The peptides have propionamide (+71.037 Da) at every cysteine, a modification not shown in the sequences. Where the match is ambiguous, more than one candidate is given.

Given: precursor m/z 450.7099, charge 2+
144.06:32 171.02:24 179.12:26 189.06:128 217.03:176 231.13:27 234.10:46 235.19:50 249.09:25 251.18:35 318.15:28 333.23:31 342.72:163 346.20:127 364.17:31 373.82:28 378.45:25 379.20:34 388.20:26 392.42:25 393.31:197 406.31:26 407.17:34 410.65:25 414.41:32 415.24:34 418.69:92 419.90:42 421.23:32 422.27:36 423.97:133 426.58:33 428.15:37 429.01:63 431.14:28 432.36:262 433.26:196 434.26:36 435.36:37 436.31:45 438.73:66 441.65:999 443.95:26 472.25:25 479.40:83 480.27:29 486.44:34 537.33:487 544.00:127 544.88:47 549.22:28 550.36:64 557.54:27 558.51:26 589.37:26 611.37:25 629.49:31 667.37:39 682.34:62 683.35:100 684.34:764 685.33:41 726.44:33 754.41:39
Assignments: 234.10 = y2 +SK, 333.23 = y3 +V, 537.33 = y5 +GM(ox), 684.34 = y6 +F, 342.72 = y6^2, 393.31 = y7^2 +T, 217.03 = b2 +DT, 364.17 = b3 +F, 421.23 = b4 +G, 754.41 = b7 +M(ox)VS, 346.20 = b3-H2O, 189.06 = a2, 441.65 = prec-H2O^2, 685.33 = y6 13C
Suggested sequence: DTFGM(ox)VSK - high, 99%
PTMs: oxidation on M5
Formula: C38H61N9O14S
Theoretical neutral mass: 899.4059 Da
Mass error: -0.7 ppm
Share of listed intensity explained: 57%
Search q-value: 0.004
Source protein: Precursor of the S-layer proteins (slpA, Q183M8)
Order taken from the database: none

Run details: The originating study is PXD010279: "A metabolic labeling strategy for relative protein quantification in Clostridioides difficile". The sample was taken from Clostridioides difficile 630. Recorded for this sample: strain: 630Δerm; material: cells; extract: cytosolic protein fraction; medium: brain heart infusion (BHI) complex medium; time: late exponential phase; internal standard: 15N-labelled cells grown on 15N-CDCM. The digest was prepared with trypsin. How were the spectra acquired? On LTQ Orbitrap Velos, using CID. Fragments were measured at unit resolution, so match them within 0.5 m/z.